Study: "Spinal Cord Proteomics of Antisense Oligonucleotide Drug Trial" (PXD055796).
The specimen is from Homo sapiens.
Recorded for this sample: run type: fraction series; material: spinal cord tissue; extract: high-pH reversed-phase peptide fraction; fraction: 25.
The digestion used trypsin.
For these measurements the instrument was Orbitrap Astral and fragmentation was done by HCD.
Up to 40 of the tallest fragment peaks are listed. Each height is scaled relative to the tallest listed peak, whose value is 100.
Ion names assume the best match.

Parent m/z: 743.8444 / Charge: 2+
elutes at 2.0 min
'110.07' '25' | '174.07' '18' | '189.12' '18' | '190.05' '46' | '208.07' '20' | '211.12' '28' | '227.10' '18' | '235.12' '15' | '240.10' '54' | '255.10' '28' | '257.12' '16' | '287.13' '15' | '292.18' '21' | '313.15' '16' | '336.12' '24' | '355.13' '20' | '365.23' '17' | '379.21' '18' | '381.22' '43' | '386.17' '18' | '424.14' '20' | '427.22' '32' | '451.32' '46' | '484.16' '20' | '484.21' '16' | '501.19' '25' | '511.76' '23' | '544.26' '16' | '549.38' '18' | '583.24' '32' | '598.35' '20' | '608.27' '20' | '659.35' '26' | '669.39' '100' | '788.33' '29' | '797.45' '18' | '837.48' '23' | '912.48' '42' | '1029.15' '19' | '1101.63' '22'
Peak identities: y1 (451.32), y3 (669.39), y4 (797.45), y5 (912.48), b1 (190.05), y6-18^2+ (511.76), b2-64 (255.10), internal EQQ (386.17), internal EQQD (501.19)
Candidate: (ac)-M(ox)EQQDQSMK(tmtpro)
Match probability: 99%
Elemental formula: C53[13C]7H100N14[15N]2O23S2
Mass error: -1.5 ppm
Share of listed intensity explained: 33%
Bond coverage: 5 of 8
From protein: Solute carrier family 2, facilitated glucose transporter member 5 (SLC2A5, P22732)
Protein positions: 1-9
Organism: Homo sapiens
Order taken from the database: E2-Q4, S7-M8